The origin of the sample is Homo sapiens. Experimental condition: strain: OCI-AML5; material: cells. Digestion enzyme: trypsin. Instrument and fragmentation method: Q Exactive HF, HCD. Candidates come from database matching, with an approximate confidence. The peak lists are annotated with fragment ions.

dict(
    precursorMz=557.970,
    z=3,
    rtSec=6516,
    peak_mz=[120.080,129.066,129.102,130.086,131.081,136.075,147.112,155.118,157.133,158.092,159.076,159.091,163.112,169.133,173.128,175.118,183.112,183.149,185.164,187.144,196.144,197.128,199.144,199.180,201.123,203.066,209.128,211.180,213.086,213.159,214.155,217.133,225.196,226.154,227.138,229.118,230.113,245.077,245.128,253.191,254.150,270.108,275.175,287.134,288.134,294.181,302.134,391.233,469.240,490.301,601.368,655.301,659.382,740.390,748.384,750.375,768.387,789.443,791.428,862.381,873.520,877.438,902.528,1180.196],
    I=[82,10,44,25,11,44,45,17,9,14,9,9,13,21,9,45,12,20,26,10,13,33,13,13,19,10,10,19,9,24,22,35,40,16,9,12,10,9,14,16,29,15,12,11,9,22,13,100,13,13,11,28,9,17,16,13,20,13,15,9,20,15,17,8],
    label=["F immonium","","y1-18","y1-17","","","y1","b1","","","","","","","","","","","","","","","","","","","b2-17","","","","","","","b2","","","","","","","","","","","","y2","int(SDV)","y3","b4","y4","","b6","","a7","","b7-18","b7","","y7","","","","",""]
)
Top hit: [Delta:H(2)C(2)]-KAQDEGLLSDVVPFK (prob. 0.90)
Modified residues: an acetaldehyde adduct on the N-terminus | Backbone bonds with an ion: 10 of 14 | From protein: Trifunctional enzyme subunit beta, mitochondrial (HADHB, P55084) | Location: 254-268 | Measured neutral mass: 1670.888 Da | Order taken from the database: Q3-D4, E5-G6, S9-V11